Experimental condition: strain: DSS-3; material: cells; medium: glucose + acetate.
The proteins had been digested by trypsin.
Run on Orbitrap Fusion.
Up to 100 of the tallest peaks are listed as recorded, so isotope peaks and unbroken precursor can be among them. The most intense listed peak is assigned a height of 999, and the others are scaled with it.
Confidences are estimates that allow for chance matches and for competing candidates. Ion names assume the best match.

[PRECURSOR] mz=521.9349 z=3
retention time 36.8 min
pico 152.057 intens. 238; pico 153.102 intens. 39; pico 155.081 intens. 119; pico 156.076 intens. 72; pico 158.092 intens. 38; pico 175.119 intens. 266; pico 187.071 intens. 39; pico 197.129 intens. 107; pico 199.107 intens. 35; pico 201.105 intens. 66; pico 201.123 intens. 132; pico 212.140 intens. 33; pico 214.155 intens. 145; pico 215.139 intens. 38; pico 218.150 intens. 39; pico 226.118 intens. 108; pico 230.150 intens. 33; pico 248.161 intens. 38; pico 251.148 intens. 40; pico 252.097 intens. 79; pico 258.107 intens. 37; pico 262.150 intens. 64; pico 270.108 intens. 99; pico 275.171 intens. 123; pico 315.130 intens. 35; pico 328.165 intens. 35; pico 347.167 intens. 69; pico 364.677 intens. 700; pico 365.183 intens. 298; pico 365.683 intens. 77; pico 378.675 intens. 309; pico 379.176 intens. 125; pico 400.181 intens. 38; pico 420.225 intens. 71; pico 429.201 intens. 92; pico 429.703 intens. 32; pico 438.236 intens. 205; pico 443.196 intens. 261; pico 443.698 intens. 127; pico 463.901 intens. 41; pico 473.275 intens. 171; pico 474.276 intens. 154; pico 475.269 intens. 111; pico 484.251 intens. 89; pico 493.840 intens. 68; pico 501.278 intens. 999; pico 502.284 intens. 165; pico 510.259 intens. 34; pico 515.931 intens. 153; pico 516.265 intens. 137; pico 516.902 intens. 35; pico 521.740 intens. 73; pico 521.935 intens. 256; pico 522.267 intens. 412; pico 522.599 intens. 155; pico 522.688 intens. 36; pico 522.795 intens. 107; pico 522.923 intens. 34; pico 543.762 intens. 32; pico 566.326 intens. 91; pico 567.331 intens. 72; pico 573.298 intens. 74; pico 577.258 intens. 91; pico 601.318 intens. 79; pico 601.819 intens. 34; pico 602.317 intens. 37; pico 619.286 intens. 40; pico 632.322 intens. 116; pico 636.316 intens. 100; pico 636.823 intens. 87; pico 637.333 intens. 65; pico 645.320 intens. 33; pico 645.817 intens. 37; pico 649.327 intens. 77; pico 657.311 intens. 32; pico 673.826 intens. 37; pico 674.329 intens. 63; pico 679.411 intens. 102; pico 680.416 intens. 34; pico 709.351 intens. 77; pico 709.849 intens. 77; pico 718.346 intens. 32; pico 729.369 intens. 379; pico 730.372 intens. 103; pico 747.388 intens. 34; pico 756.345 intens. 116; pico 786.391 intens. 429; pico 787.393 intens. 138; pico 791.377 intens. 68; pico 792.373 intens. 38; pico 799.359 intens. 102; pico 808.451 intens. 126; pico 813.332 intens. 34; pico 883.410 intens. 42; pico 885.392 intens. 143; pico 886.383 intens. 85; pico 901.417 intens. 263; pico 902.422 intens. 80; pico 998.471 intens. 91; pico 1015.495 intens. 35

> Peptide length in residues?
13 residues long.

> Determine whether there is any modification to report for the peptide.
No.

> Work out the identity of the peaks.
[(218.15, "y2 +AK"), (275.17, "y3 +G"), (438.24, "y4 +Y"), (566.33, "y5 +K"), (679.41, "y6 +I"), (808.45, "y7 +E"), (619.29, "b5"), (756.35, "b6 +H"), (378.68, "b6++"), (885.39, "b7 +E"), (443.20, "b7++"), (998.47, "b8 +I"), (645.32, "b10++ +KY"), (673.83, "b11++ +G"), (709.35, "b12++ +A"), (201.12, "y2-NH3"), (420.23, "y4-H2O"), (636.32, "b10-H2O++"), (515.93, "p-H2O+++"), (521.94, "p+++"), (379.18, "b6++ isotope"), (443.70, "b7++ isotope"), (516.27, "p-H2O+++ isotope"), (522.27, "p+++ isotope"), (522.60, "p+++ 2nd isotope"), (636.82, "b10-H2O++ isotope"), (645.82, "b10++ isotope"), (680.42, "y6 isotope"), (709.85, "b12++ isotope")]

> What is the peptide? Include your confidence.
FEREGHEIKYGAK, confident, 99%

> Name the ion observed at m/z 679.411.
m/z 679.411 corresponds to y6, i.e. the last 6 residues (IKYGAK), charge 1+.

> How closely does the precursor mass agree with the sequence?
Computed m/z 521.9353, giving -0.8 ppm error.